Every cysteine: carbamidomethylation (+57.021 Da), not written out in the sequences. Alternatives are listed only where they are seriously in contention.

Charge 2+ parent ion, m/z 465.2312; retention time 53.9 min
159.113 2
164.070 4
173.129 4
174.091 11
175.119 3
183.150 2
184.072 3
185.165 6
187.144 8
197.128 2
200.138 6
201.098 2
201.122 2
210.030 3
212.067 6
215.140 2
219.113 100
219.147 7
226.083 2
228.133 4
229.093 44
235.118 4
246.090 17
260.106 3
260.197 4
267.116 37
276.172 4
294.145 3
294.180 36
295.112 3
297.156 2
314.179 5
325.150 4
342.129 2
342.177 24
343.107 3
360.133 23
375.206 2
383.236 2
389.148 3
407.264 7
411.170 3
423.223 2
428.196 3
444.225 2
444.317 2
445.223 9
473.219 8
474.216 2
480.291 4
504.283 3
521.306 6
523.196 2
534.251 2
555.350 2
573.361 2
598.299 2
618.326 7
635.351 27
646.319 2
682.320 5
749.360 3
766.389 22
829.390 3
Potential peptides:
  YMNNIFK, 0.99
Mods: none
Formula: C43H64N10O11S
Calculated mass: 928.4477 Da
Explained intensity: 40%
Backbone bonds with an ion: 5 of 6
Order taken from the database: F6-K7
Peak assignments: 267.116 is a2 | 276.172 is y2-H2O | 294.180 is y2 | 295.112 is b2 | 342.177 is internal-NNI | 360.133 is internal-MNN | 407.264 is y3 | 473.219 is internal-MNNI | 504.283 is y4-NH3 | 521.306 is y4 | 523.196 is b4 | 618.326 is y5-NH3 | 635.351 is y5 | 749.360 is y6-NH3 | 766.389 is y6

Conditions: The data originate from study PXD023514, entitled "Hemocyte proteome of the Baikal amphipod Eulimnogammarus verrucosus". The digestion used trypsin. What were the spectra measured on? Q Exactive.